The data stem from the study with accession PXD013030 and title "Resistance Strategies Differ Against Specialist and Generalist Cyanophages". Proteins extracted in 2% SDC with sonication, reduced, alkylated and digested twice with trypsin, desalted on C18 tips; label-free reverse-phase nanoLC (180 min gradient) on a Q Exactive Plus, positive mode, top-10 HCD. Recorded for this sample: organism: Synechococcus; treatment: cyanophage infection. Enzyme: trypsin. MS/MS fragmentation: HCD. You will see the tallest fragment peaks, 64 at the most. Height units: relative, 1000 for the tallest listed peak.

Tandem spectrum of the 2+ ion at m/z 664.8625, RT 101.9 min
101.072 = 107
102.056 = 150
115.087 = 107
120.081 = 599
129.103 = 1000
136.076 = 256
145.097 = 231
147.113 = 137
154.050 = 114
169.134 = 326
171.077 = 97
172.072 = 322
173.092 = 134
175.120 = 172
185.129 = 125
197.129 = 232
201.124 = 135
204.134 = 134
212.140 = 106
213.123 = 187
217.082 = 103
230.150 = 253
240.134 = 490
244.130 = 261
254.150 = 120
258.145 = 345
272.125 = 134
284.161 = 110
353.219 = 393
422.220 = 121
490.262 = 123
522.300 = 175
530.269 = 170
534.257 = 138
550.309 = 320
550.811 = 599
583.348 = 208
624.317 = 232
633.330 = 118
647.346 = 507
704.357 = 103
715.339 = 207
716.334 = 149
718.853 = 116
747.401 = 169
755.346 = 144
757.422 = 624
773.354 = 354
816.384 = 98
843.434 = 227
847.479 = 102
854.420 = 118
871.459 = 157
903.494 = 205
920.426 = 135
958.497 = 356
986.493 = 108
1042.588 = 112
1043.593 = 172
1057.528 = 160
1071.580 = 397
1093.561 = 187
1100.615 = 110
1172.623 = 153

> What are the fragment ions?
147.11 = y1+; 204.13 = y2+; 490.26 = y6+; 757.42 = y9+; 871.46 = y10+; 958.50 = y11+; 1071.58 = y12+; 1172.62 = y13+; 258.15 = b2+; 244.13 = y3-NH3+; 240.13 = b2-H2O+; 353.22 = b3-H2O+; 129.10 = a1+; 230.15 = a2+

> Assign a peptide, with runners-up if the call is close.
- (+57.02)-VTLSNPGLGATGGK | strong